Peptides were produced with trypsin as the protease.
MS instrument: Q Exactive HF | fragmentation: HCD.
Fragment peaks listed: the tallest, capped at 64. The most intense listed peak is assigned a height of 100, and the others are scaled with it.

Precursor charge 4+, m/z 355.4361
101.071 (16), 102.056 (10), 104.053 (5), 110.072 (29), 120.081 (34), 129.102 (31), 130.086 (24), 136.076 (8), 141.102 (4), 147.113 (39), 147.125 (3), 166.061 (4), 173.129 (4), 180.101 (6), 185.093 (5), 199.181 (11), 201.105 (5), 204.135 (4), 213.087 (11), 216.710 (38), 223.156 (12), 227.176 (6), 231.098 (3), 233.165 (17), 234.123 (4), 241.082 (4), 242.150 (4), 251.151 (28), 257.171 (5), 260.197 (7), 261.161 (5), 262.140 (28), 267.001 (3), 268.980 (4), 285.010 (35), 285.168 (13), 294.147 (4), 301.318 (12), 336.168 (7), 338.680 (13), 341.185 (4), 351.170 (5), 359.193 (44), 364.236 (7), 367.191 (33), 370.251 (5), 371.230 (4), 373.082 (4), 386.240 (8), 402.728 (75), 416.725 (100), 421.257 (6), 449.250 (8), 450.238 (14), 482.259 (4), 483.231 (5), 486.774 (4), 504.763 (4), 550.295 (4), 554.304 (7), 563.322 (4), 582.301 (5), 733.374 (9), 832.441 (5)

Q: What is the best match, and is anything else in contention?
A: HLGRPDGVPMPDK, probability 0.99

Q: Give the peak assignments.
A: 104.053: imm(M), 110.072: imm(H), 129.102: y1-18, 130.086: y1-17, 147.113: y1, 180.101: y3^2+, 185.093: internal-PD-28, 213.087: internal-PD, 223.156: a2, 251.151: b2, 262.140: y2, 294.147: y5^2+, 338.680: b6^2+, 341.185: y3-18, 359.193: y3, 367.191: b7^2+, 416.725: b8^2+, 733.374: b7, 832.441: b8

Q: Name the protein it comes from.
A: Phosphoglycerate kinase 1 (Pgk1, P09411), residues 63 to 75.

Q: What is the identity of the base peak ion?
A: The peak at m/z 416.725 is the ion b8^2+, which here means the first 8 residues (HLGRPDGV), charge 2+.